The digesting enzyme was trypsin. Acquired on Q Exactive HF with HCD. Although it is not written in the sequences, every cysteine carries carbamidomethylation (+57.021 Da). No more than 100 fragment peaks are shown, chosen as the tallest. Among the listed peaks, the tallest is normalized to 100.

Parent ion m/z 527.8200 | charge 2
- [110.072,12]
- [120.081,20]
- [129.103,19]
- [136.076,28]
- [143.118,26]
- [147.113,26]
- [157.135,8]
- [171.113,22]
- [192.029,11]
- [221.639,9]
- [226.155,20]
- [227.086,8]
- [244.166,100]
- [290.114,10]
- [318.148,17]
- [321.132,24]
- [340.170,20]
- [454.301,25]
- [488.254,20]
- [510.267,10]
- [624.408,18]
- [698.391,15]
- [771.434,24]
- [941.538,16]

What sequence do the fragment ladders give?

The precursor, m/z 527.8200 with charge state 2+, has neutral mass 1053.625 Da.

The y series goes from the C-terminus, and its starting value is water plus a proton (19.018):
y1 147.113: +128.095 = K
y2 244.166: +97.053 = P
y4 454.301: +210.135 = tentatively L/I + P, order unknown
y6 624.408: +170.107 = tentatively A + V, or G + L/I, order unknown
y7 771.434: +147.026 = M(+15.99)
y9 941.538: +170.104 = tentatively A + V, or G + L/I, order unknown
Step from the final y ion to the whole peptide (MH+): 113.09 = L/I

b ladder, read from the N-terminal end, beginning with a proton (1.007):
b2 171.113: +170.106 = tentatively A + V, or G + L/I, order unknown
b ion 488.254: +317.141 = a stretch that the mass alone does not identify
b ion 698.391: +210.137 = tentatively L/I + P, order unknown
From the last b ion to the whole peptide (MH+, less water): 338.23 = a stretch that the mass alone does not identify

The complement of y 941.538 lies 57.01 from b 171.113: G
The complement of y 771.434 lies 113.09 from b 171.113: L/I
The complement of y 624.408 lies 57.02 from b 488.254: G
The complement of y 454.301 lies 113.09 from b 488.254: L/I
The complement of y 454.301 lies 97.05 from b 698.391: P
The complement of y 244.166 lies 113.08 from b 698.391: L/I

It matches IGIM[+15.9949]GIPIPK, which is 1053.626 Da by calculation. Telling L from I takes more than these masses.

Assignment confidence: firm, 99%
Peaks accounted for:
129.103 y1-H2O
143.118 a2
147.113 y1
171.113 b2
226.155 y2-H2O
244.166 y2
318.148 internal-GIM[+15.9949]
454.301 y4
488.254 b5
624.408 y6
698.391 b7
771.434 y7
941.538 y9